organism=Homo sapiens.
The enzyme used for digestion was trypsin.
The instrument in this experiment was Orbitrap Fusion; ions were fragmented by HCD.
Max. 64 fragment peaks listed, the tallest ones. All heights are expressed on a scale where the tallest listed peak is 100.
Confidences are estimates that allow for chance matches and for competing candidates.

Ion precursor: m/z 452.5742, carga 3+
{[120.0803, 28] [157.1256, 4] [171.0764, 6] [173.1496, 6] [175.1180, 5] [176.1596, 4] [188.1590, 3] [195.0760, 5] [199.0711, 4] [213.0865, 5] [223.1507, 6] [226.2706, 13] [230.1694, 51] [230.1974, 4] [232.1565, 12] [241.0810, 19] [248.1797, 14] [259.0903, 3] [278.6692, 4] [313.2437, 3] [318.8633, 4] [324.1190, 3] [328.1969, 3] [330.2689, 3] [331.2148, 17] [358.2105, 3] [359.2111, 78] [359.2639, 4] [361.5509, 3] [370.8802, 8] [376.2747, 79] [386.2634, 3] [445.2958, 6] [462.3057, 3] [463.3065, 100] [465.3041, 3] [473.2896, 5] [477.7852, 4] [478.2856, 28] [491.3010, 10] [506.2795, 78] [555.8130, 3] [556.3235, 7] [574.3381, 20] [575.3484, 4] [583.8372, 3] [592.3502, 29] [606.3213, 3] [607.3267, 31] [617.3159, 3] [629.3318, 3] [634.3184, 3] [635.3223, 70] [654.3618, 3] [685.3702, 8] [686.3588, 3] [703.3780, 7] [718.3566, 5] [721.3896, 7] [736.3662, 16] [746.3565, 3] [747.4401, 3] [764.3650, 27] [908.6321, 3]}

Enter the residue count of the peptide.
7 residues in total.

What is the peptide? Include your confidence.
(tmt)-EFEEESK(tmt)
Conf.: 0.99

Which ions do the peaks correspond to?
y1 = 376.2747, y2 = 463.3065, y2 2+ = 232.1565, y3 = 592.3502, y4 = 721.3896, b1 = 359.2111, b2 = 506.2795, b3 = 635.3223, b4 = 764.3650, y2-H2O = 445.2958, y2-H2O 2+ = 223.1507, y3-H2O = 574.3381, y4-H2O = 703.3780, b3-H2O = 617.3159, b4-H2O = 746.3565, a1 = 331.2148, a2 = 478.2856, a3 = 607.3267, a4 = 736.3662, internal EE-H2O = 241.0810, internal EE = 259.0903, imm(F) = 120.0803, intact tag = 230.1694

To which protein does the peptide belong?
Metastasis-associated protein MTA2 (MTA2, O94776), residues 65 to 71.